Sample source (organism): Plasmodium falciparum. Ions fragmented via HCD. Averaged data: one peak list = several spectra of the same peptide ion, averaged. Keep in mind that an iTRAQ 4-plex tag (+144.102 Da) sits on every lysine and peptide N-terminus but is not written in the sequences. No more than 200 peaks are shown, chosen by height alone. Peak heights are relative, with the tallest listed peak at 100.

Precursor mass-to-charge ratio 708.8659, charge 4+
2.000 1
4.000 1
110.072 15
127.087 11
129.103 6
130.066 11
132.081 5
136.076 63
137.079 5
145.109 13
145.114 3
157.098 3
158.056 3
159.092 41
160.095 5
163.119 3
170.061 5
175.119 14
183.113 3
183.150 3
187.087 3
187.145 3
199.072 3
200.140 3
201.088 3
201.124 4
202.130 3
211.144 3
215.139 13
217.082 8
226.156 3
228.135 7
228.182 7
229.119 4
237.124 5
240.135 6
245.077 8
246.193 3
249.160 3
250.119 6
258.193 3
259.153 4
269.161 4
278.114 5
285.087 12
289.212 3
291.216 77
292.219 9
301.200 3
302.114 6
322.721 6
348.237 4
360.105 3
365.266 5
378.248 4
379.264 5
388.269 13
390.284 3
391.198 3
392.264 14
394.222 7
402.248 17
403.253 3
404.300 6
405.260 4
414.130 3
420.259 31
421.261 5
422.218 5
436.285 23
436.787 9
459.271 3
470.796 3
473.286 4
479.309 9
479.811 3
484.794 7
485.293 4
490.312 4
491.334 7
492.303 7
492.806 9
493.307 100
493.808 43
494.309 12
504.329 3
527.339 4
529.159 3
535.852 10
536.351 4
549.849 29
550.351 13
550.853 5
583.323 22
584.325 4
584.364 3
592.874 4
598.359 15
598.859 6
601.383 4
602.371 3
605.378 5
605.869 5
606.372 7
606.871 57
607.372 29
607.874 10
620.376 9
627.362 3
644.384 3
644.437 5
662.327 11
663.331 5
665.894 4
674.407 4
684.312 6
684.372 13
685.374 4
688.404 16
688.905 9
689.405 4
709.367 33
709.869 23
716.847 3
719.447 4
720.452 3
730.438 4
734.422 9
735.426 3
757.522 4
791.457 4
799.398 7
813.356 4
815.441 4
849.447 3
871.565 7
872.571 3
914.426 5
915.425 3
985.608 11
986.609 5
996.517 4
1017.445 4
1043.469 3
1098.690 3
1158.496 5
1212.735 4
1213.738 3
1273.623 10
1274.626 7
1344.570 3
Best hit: KLNLNNINYIWDEDDTYEK
Estimated confidence: 99%
Next best: none
Modified residues: only the fixed ones
Calculated monoisotopic mass: 2831.4343 Da
Intensity explained: 62%
Peak labels:
y1: 291.22
y2: 420.26
y3: 583.32
y4: 684.37
y5: 799.40
y6: 914.43
y7: 1043.47
y8: 1158.50
y9: 1344.57
b3: 644.44
b3^2: 322.72
b4: 757.52
b4^2: 379.26
b5: 871.57
b5^2: 436.29
b6: 985.61
b6^2: 493.31
b7: 1098.69
b7^2: 549.85
b8: 1212.74
b8^2: 606.87
b9^2: 688.40
y2-18: 402.25
y5-18^2: 391.20
b6-17^2: 484.79
b8-17^2: 598.36
int DT-18: 199.07
int LN-28: 200.14
int DT: 217.08
int LN: 228.14
int DE: 245.08
int NY-28: 250.12
int NY: 278.11
int WD: 302.11
int DED: 360.11
Y immonium: 136.08
W immonium: 159.09
tag ion: 145.11
Y immonium isotope: 137.08
W immonium isotope: 160.10
y1 isotope: 292.22
y2-18 isotope: 403.25
y2 isotope: 421.26
b5^2 isotope: 436.79
b6-17^2 isotope: 485.29
b6^2 isotope: 493.81
b6^2 2nd isotope: 494.31
b7^2 isotope: 550.35
b7^2 2nd isotope: 550.85
y3 isotope: 584.33
b8-17^2 isotope: 598.86
b8^2 isotope: 607.37
b8^2 2nd isotope: 607.87
y4 isotope: 685.37
b9^2 isotope: 688.91
b9^2 2nd isotope: 689.41
b5 isotope: 872.57
y6 isotope: 915.43
b6 isotope: 986.61
b8 isotope: 1213.74